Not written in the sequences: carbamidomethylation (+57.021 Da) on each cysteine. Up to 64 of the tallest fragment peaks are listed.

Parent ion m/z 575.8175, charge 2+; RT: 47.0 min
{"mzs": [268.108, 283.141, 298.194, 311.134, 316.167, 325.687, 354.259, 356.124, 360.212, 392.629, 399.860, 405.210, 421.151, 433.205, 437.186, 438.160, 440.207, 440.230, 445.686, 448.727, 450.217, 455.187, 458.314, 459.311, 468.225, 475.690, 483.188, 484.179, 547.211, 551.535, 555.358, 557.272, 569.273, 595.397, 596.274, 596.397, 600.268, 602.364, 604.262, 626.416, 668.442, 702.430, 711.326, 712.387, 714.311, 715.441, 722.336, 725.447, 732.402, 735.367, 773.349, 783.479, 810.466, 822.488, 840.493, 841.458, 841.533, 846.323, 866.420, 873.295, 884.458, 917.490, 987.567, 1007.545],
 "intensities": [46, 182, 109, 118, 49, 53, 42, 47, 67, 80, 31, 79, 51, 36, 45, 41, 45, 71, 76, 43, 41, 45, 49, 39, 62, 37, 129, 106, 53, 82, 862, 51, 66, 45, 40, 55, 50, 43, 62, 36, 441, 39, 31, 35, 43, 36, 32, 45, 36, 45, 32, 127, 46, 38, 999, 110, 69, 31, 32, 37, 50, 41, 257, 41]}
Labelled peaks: {"458.314": "y4", "555.358": "y5", "668.442": "y6", "783.479": "y7", "840.493": "y8", "987.567": "y9", "311.134": "b2", "483.188": "b4", "596.274": "b5", "822.488": "y8-H2O", "283.141": "a2"}
Matches:
- YFGDLPGLIR (99%)
PTMs: none
Elemental formula: C55H83N13O14
Calculated monoisotopic mass: 1149.6182 Da
Error: +1.9 ppm
Bonds covered: 6 of 9
Taxon: Caulobacter vibrioides
Order not shown by the fragments: G7-R10

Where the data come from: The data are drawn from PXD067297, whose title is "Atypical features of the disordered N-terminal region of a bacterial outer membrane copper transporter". The sample derives from Caulobacter vibrioides NA1000. Digestion was done with trypsin. Tandem mass spectra were obtained on timsTOF Pro.